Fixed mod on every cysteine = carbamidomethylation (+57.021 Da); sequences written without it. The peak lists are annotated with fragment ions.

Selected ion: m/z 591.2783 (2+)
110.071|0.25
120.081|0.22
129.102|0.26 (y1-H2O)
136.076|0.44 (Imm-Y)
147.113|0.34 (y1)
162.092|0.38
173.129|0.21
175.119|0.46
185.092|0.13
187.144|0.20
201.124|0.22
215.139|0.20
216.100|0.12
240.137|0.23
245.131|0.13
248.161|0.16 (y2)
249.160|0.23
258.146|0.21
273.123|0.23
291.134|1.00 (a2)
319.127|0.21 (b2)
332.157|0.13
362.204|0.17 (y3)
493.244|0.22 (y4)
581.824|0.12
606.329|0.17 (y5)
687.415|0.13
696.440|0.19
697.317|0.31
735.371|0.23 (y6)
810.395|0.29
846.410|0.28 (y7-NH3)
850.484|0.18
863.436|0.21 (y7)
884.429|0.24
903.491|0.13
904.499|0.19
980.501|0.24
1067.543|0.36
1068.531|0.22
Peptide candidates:
1. (+26)-EYQELMNTK (confidence 85%)
Calculated monoisotopic mass: 1180.5434 Da
Bond coverage: 7 of 8
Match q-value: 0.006
Neutral mass: 1180.542 Da

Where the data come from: The sample was taken from Bos taurus. Sample details: strain: Holstein; material: rumen epithelium. The enzyme used for digestion was trypsin. Spectra were recorded on Q Exactive HF using HCD fragmentation.